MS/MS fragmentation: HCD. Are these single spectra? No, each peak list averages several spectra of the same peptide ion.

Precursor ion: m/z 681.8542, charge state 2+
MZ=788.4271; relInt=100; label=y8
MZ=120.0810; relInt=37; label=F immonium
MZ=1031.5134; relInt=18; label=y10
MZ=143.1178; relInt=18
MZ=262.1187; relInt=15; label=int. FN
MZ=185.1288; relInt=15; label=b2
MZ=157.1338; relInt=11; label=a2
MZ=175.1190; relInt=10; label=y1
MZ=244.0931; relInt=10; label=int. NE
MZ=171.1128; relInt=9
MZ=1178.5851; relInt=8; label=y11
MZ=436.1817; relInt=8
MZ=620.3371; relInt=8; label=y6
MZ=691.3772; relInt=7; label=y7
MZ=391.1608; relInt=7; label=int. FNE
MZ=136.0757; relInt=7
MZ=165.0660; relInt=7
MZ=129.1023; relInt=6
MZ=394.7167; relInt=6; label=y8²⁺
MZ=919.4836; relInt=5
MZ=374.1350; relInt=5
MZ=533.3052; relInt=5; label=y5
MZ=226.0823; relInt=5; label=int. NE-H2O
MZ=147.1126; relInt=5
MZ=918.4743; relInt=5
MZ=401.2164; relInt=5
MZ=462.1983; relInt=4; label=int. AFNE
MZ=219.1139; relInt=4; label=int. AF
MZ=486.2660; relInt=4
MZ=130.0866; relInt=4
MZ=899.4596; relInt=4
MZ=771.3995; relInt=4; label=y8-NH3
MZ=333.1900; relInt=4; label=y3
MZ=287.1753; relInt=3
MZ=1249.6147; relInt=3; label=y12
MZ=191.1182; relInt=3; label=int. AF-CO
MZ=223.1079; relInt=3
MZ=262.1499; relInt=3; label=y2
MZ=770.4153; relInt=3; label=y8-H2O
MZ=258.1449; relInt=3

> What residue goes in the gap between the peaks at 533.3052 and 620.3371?
A gap of 87.0319 fits serine (S), residue mass 87.0320.

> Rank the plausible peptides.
{"IAFNEPASSLASR": "high, 99%"}

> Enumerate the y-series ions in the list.
y1, y2, y3, y5, y6, y7, y8, y10, y11 and y12.

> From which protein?
Glucosamine-6-phosphate deaminase (nagB, P0A759), residues 144 to 156.